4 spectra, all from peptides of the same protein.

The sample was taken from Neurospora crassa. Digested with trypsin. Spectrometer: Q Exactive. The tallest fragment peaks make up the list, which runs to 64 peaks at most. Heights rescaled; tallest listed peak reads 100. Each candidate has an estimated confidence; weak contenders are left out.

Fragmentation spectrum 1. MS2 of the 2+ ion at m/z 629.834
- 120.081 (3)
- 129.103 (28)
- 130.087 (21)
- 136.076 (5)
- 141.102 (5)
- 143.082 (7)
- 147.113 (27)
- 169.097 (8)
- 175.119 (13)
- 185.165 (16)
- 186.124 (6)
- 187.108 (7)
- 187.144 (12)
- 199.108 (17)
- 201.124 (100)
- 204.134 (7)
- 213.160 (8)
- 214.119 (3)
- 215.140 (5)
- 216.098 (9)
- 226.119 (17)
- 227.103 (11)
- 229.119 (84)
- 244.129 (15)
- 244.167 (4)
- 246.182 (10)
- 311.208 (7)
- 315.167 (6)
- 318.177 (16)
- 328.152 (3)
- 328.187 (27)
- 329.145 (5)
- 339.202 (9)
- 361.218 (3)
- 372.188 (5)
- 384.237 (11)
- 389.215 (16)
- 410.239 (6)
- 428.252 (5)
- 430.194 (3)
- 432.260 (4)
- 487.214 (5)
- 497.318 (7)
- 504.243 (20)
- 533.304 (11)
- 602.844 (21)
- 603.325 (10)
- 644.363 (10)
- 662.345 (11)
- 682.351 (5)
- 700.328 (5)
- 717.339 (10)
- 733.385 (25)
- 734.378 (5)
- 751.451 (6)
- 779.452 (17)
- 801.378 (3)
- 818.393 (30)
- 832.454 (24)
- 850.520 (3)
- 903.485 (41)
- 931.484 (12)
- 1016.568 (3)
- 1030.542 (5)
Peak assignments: 147.113 is y1, 204.134 is y2, 318.177 is y3, 389.215 is y4, 504.243 is y5, 818.393 is y8, 931.484 is y9, 1030.542 is y10, 229.119 is b2, 328.187 is b3, 129.103 is y1-H2O, 130.087 is y1-NH3, 186.124 is y2-H2O, 187.108 is y2-NH3, 372.188 is y4-NH3, 487.214 is y5-NH3, 700.328 is y7-NH3, 801.378 is y8-NH3, 201.124 is a2, 185.165 is int(IV-CO), 187.144 is int(IT-CO), 213.160 is int(IV), 214.119 is int(NV), 215.140 is int(IT), 216.098 is int(TN), 315.167 is int(TNV), 329.145 is int(NVD), 428.252 is int(VITN), 430.194 is int(TNVD)
Call: DIVITNVDANGK (prob. 99%)

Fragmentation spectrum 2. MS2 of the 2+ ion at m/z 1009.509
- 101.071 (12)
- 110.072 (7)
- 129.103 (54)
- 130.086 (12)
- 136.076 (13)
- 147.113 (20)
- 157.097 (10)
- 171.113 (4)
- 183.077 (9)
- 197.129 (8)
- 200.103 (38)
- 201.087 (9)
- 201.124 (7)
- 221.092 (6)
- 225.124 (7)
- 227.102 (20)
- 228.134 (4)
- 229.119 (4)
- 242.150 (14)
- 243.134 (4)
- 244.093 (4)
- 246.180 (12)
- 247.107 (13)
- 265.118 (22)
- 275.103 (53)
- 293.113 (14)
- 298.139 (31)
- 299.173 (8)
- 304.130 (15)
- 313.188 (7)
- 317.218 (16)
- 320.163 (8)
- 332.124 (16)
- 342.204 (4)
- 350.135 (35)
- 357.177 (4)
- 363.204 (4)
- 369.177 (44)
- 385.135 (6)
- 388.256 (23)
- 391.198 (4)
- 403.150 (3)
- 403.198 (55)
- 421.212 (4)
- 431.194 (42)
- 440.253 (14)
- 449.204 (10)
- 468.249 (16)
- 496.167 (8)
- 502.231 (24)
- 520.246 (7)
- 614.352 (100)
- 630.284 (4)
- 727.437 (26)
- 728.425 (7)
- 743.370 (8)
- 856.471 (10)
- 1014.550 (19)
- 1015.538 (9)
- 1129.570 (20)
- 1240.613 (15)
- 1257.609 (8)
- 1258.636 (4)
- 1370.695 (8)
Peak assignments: 147.113 is y1, 246.180 is y2, 317.218 is y3, 388.256 is y4, 614.352 is y6, 727.437 is y7, 856.471 is y8, 1014.550 is y10, 1129.570 is y11, 293.113 is b2, 350.135 is b3, 449.204 is b4, 520.246 is b5, 129.103 is y1-H2O, 130.086 is y1-NH3, 1240.613 is y12-NH3, 275.103 is b2-H2O, 332.124 is b3-H2O, 431.194 is b4-H2O, 502.231 is b5-H2O, 630.284 is b6-H2O, 743.370 is b7-H2O, 265.118 is a2, 421.212 is a4, 157.097 is int(GV), 171.113 is int(VA), 183.077 is int(EA-H2O), 200.103 is int(AQ), 201.087 is int(EA), 221.092 is int(YG), 225.124 is int(EL-H2O), 227.102 is int(PE), 228.134 is int(GVA), 242.150 is int(QL), 243.134 is int(EL), 244.093 is int(QD), 298.139 is int(PEA), 299.173 is int(VAQ), 313.188 is int(AQL), 320.163 is int(YGV), 357.177 is int(LQD), 369.177 is int(PEAA), 391.198 is int(YGVA), 468.249 is int(PEAAV), 101.071 is Imm-Q, 136.076 is Imm-Y
Call: EYGVAQLQDGTELPEAAVK (prob. 99%)

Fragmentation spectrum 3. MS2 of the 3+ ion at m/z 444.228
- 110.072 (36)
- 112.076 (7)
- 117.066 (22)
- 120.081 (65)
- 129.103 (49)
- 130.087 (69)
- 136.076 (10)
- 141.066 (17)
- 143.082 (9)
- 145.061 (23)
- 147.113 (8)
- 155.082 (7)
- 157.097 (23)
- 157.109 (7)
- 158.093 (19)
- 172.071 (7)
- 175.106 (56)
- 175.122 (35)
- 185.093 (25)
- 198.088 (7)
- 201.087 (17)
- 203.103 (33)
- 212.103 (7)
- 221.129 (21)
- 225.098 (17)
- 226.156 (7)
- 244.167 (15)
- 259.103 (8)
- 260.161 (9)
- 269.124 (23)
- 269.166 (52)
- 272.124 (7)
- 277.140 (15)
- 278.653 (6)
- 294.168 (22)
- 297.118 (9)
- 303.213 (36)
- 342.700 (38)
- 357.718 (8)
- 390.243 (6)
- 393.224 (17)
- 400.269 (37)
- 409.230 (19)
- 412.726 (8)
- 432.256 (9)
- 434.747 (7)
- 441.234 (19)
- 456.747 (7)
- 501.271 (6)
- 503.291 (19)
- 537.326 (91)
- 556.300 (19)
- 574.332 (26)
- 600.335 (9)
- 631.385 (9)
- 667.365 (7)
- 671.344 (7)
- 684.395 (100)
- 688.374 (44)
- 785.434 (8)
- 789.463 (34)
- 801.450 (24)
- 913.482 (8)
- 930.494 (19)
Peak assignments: 175.122 is y1, 303.213 is y2, 432.256 is y3, 503.291 is y4, 574.332 is y5, 688.374 is y6, 801.450 is y7, 930.494 is y8, 501.271 is y9^2+, 145.061 is b2, 259.103 is b3, 157.109 is y1-H2O, 158.093 is y1-NH3, 671.344 is y6-NH3, 913.482 is y8-NH3, 456.747 is y8-H2O^2+, 117.066 is a2, 272.124 is int(AAE)
Call: SGNAAELNAAEKR (prob. 99%)

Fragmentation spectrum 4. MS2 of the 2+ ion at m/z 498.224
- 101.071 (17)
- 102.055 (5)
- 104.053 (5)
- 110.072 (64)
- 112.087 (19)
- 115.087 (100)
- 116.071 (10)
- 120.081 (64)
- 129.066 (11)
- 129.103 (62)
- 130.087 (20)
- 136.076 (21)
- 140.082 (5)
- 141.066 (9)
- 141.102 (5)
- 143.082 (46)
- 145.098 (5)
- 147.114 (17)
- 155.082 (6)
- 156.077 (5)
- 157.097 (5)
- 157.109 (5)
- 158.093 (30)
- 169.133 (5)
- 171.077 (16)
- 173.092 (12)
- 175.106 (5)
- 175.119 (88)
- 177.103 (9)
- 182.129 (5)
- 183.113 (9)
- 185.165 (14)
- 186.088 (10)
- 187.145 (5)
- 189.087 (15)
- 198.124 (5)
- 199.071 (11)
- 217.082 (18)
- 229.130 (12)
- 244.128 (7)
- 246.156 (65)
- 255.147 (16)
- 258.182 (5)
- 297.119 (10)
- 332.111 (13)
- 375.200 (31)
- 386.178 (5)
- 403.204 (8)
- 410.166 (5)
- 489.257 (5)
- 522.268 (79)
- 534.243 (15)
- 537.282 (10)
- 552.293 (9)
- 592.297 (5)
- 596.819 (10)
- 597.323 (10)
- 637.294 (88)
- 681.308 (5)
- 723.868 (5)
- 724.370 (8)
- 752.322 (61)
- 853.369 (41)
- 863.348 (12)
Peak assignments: 175.119 is y1, 246.156 is y2, 375.200 is y3, 522.268 is y4, 637.294 is y5, 752.322 is y6, 853.369 is y7, 143.082 is b2, 244.128 is b3, 157.109 is y1-H2O, 158.093 is y1-NH3, 229.130 is y2-NH3, 115.087 is a2, 145.098 is int(AT-CO), 155.082 is int(AT-H2O), 173.092 is int(AT), 189.087 is int(TD-CO), 199.071 is int(TD-H2O), 217.082 is int(TD), 332.111 is int(TDD), 102.055 is Imm-E, 112.087 is Imm-R-NH3, 120.081 is Imm-F
Call: AATDDFEAR (prob. 99%)

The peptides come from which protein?
Probable endonuclease LCL3 (NCU02134, Q7SE42).

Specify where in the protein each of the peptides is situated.
EYGVAQLQDGTELPEAAVK (80-98), AATDDFEAR (387-395), SGNAAELNAAEKR (592-604), DIVITNVDANGK (648-659).

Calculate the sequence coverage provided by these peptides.
Covered: 53 of 880 residues = 6%.